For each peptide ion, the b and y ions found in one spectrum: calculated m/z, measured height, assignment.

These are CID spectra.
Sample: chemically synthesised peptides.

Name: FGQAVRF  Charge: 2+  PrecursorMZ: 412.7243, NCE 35
166.086/320 y(1); 205.097/260 b(2); 310.679/480 y(5)++; 322.187/519 y(2); 330.185/360 b(6)++; 333.156/350 b(3);
339.190/90 y(6)++; 404.193/999 b(4); 421.256/370 y(3); 492.293/949 y(4); 503.261/160 b(5); 620.352/310 y(5);
659.362/280 b(6); 677.373/260 y(6)

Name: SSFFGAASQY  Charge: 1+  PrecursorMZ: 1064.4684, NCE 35
310.140/20 y(2); 397.172/71 y(3); 468.209/81 y(4); 469.208/30 b(4); 526.230/30 b(5); 539.246/61 y(5);
596.267/232 y(6); 597.267/202 b(6); 668.304/585 b(7); 743.336/454 y(7); 755.336/373 b(8); 883.394/999 b(9);
890.404/293 y(8)

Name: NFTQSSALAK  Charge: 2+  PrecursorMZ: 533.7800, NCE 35
218.150/50 y(2); 245.155/40 y(5)++; 262.119/360 b(2); 331.234/30 y(3); 363.166/80 b(3); 402.271/30 y(4);
403.224/60 y(8)++; 476.759/120 y(9)++; 489.303/50 y(5); 491.225/40 b(4); 576.335/180 y(6); 578.257/30 b(5);
704.394/300 y(7); 805.441/999 y(8); 849.410/40 b(8); 920.447/40 b(9)

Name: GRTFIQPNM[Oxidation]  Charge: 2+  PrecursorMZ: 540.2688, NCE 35
166.053/10 y(1); 280.096/30 y(2); 377.149/879 y(3); 457.746/10 b(8)++; 462.246/20 b(4); 505.208/230 y(4);
575.330/310 b(5); 618.292/20 y(5); 703.389/999 b(6); 866.408/20 y(7); 914.484/50 b(8)

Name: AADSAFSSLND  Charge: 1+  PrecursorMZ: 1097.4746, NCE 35
345.140/24 b(4); 361.172/24 y(3); 448.204/24 y(4); 535.236/134 y(5); 563.246/256 b(6); 650.278/231 b(7);
682.304/560 y(6); 737.310/244 b(8); 753.341/146 y(7); 840.373/85 y(8); 850.394/755 b(9); 955.400/73 y(9);
964.437/999 b(10); 1026.438/73 y(10)

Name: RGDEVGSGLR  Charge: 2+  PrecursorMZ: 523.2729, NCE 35
175.119/238 y(1); 214.130/48 b(2); 288.203/24 y(2); 329.157/880 b(3); 345.224/24 y(3); 432.257/48 y(4);
458.199/428 b(4); 489.278/166 y(5); 557.268/166 b(5); 588.346/595 y(6); 614.289/95 b(6); 701.321/119 b(7);
717.389/999 y(7); 758.343/333 b(8); 832.416/71 y(8); 871.427/619 b(9); 889.437/380 y(9)

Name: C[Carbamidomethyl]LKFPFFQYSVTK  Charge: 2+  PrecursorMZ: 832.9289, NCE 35
248.160/42 y(2); 274.122/85 b(2); 402.217/106 b(3); 434.261/42 y(4); 534.770/42 b(8)++; 549.285/489 b(4);
597.324/64 y(5); 632.324/64 y(10)++; 646.338/21 b(5); 696.372/404 y(11)++; 709.352/21 b(11)++; 725.383/42 y(6);
752.914/64 y(12)++; 793.407/42 b(6); 872.451/64 y(7); 940.475/21 b(7); 1019.520/42 y(8); 1116.572/999 y(9);
1263.641/298 y(10); 1391.736/64 y(11)

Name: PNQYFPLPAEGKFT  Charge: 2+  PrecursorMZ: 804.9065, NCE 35
267.134/20 y(2); 340.162/190 b(3); 395.229/20 y(3); 452.250/110 y(4); 480.263/10 y(9)++; 503.225/180 b(4);
553.798/20 y(10)++; 581.293/70 y(5); 635.329/20 y(11)++; 650.293/460 b(5); 652.330/70 y(6); 699.359/20 y(12)++;
745.377/290 b(13)++; 747.346/90 b(6); 749.383/969 y(7); 756.380/30 y(13)++; 860.430/470 b(7); 862.467/100 y(8);
957.483/30 b(8); 959.520/999 y(9); 1028.520/60 b(9); 1106.588/420 y(10); 1157.563/150 b(10); 1214.584/30 b(11);
1269.651/140 y(11); 1342.679/50 b(12); 1397.710/70 y(12)